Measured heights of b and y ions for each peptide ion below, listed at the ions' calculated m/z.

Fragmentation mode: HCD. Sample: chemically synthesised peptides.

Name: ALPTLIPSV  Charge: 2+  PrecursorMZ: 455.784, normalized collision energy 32
496.313   24 (b5) | 383.229   14 (b4) | 302.171   100 (y3) | 205.118   29 (y2) | 185.128   35 (b2) | 118.086   46 (y1)

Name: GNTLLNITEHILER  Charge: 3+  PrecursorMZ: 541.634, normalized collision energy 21
1124.606   1 (y9) | 1010.563   1 (y8) | 897.479   2 (y7) | 827.462   1 (b8) | 796.431   1 (y6) | 726.414   41 (b7)
675.891   46 (y11^2) | 667.389   2 (y5) | 619.349   100 (y10^2) | 613.330   1 (b6) | 562.807   35 (y9^2) | 505.785   6 (y8^2)
499.287   2 (b5) | 449.243   8 (y7^2) | 417.246   2 (y3) | 398.719   1 (y6^2) | 386.203   6 (b4) | 334.198   1 (y5^2)
304.162   1 (y2) | 273.119   15 (b3) | 175.119   1 (y1) | 172.072   15 (b2)

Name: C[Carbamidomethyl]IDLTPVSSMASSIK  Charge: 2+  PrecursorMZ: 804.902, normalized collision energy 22
1335.682   18 (y13) | 1220.656   5 (y12) | 1107.571   26 (y11) | 1006.524   100 (y10) | 909.471   1 (y9) | 810.403   6 (y8)
799.402   4 (b7) | 723.371   1 (y7) | 636.339   1 (y6) | 603.281   47 (b5) | 502.233   17 (b4) | 389.149   17 (b3)
274.122   14 (b2) | 147.113   1 (y1)